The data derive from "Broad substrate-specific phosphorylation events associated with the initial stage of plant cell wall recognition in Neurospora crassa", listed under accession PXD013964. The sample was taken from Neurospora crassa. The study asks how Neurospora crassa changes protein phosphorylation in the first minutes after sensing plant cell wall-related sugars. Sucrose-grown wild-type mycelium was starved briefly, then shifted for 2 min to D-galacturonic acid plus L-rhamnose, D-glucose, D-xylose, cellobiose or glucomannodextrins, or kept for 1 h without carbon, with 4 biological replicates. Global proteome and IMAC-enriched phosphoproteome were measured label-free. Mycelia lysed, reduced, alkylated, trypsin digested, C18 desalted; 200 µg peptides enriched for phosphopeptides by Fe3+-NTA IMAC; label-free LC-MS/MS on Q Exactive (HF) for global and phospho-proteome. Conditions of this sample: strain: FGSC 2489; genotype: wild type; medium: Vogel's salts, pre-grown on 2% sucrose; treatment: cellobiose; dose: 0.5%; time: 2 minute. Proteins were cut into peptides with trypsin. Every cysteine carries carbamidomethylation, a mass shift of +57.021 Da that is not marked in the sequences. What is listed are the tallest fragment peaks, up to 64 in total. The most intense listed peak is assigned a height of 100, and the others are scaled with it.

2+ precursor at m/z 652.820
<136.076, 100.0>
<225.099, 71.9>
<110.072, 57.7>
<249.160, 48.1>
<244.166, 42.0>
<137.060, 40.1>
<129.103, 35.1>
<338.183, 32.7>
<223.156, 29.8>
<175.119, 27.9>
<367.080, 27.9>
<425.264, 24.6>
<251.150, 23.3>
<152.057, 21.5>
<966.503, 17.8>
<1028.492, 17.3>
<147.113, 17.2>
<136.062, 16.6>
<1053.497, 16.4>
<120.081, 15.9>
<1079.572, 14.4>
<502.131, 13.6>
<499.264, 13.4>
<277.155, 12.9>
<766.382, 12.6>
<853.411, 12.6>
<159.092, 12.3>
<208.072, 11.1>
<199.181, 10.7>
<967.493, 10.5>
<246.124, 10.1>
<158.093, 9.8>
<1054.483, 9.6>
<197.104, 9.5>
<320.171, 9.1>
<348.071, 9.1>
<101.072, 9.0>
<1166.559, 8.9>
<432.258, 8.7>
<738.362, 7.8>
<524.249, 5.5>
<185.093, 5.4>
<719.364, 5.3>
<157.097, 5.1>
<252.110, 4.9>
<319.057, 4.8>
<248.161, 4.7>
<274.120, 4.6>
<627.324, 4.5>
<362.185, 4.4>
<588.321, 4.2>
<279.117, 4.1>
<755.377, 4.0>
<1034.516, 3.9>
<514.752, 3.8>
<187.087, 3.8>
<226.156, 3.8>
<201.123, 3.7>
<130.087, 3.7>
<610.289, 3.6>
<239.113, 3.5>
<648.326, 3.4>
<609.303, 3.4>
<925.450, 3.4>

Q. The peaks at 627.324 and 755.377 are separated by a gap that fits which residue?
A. The gap is 128.053, which matches glutamine (Q), residue mass 128.059.

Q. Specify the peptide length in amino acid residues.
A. Number of residues: 10.

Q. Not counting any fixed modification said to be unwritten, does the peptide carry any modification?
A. Nope.

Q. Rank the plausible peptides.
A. YLSWQQHNTK
P(correct): 0.99

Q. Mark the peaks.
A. 136.076: Imm-Y, 110.072: Imm-H, 249.160: a2, 129.103: y1-18, 1028.492: y8, 147.113: y1, 499.264: y4, 277.155: b2, 159.092: Imm-W, 101.072: Imm-Q, 248.161: y2, 627.324: y5, 755.377: y6, 514.752: y8^2, 130.087: y1-17

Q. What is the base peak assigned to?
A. The ion at m/z 136.076 is Imm-Y, corresponding to the immonium ion of tyrosine.

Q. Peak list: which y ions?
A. y1, y2, y4, y5, y6 and y8.

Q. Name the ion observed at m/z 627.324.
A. m/z 627.324 is due to y5, that is, the last 5 residues (QHNTK), charge 1+.

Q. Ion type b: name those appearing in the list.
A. b2.